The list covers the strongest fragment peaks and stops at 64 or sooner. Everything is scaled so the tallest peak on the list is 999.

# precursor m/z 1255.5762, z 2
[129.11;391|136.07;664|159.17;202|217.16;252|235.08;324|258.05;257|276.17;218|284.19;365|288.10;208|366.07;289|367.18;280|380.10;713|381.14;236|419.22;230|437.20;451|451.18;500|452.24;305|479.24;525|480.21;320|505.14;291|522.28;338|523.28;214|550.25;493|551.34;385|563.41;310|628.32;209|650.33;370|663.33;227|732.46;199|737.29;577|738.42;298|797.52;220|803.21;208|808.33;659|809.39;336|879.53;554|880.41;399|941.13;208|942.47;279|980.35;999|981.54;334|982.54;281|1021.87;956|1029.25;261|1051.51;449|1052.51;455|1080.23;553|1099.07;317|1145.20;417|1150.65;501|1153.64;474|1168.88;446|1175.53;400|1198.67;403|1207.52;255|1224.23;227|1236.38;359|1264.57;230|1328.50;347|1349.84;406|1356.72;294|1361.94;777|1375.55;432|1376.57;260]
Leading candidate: LCYVALDFEQEM[Oxidation]ATAASSSSLEK with an M+1 precursor
Match confidence: strong
Chemical formula: C107H169N25O40S2; Calculated mass: 2508.1400 Da; Explained intensity: 40%; Precursor neutral mass: 2509.138 Da (M+1 peak)
Assignments: y1-H2O (129.11); immonium Y (136.07); b2 (217.16); y2-H2O (258.05); y2 (276.17); b3 (380.10); b3 13C (381.14); b4 (479.24); b5 (550.25); y5 (563.41); y6 (650.33); b6 (663.33); y7 (737.29); y7 13C (738.42); y8 (808.33); y8 13C (809.39); y9 (879.53); y9 13C (880.41); y10 (980.35); y10 13C (981.54); y11 (1051.51); y12 (1198.67)

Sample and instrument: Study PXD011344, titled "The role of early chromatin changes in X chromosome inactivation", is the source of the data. The biological material was derived from Mus musculus. The sample: strain: TX1072 female embryonic stem cell line or derived clone; material: embryonic stem cell nuclear extract; extract: anti-FLAG immunoprecipitation, on-bead digest. The peptides come from proteins digested with trypsin. Acquisition: HCD on Orbitrap Fusion. Fragment masses are of low resolution, good to about 0.5 m/z.